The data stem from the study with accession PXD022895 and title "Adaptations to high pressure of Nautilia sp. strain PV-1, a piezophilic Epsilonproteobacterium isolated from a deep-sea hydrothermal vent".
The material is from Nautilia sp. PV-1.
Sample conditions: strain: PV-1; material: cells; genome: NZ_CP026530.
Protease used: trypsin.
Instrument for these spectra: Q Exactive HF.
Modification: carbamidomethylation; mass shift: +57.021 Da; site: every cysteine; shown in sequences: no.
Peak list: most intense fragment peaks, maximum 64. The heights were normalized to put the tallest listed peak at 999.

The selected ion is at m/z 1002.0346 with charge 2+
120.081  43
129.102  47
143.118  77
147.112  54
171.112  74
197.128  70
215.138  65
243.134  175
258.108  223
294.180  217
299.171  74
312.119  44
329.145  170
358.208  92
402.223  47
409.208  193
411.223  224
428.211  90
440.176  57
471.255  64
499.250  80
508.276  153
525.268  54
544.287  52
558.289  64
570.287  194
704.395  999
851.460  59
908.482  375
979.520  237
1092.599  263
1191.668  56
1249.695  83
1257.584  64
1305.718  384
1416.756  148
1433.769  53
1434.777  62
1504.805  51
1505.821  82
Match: GIQEAAQGGVLAGFPVVDFK
Estimated probability: 99%
Could also be: none close
Molecular formula: C92H143N23O27
Monoisotopic mass: 2002.0524 Da
Bonds covered: 16 of 19
Measured neutral mass: 2002.055 Da
Residues the ladder does not order: G1-I2, P15-V16
Marked peaks:
ion	m/z
imm. F	120.081
y1-H2O	129.102
a2	143.118
y1	147.112
b2	171.112
internal-PV	197.128
internal-QE	258.108
y2	294.180
b3	299.171
internal-QEA	329.145
y3	409.208
internal-PVVD	411.223
b4	428.211
a5	471.255
b5	499.250
y4	508.276
internal-PVVDF	558.289
b6	570.287
y6	704.395
y7	851.460
y8	908.482
y9	979.520
y10	1092.599
y11	1191.668
y13	1305.718
y14-NH3	1416.756
y14	1433.769
y14 isotope	1434.777
y15	1504.805
y15 isotope	1505.821